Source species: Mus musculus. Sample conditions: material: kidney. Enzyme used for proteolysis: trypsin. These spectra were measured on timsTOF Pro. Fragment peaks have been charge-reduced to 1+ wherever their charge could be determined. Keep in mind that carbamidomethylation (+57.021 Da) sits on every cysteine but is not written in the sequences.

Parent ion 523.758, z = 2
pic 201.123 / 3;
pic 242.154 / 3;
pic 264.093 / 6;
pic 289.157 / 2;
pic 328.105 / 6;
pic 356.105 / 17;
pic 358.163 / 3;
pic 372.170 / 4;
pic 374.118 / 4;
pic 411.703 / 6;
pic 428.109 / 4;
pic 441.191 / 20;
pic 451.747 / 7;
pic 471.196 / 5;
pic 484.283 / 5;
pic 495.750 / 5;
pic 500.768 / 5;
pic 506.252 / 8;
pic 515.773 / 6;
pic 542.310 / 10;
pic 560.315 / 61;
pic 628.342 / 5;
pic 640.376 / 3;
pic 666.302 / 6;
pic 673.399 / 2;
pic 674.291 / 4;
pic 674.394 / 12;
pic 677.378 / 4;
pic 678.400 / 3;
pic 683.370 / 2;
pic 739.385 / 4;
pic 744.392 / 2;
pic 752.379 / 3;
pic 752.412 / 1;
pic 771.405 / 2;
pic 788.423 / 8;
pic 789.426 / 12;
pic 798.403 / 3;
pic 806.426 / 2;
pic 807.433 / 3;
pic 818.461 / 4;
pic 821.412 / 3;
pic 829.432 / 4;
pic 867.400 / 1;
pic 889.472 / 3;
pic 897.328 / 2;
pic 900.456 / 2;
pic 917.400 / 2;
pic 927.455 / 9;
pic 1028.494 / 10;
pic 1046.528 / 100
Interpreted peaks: 289.157 is y2; 560.315 is y4; 673.399 is y5; 788.423 is y6; 374.118 is b3; 771.405 is y6-NH3; 356.105 is b3-H2O
Suggested sequence: EEDIGK[+86.0368]NR
Reliability: 90%
Matched intensity: 24%; Backbone bonds with an ion: 4 of 7; Observed mass: 1045.501 Da; Order taken from the database: G5-K6, N7-R8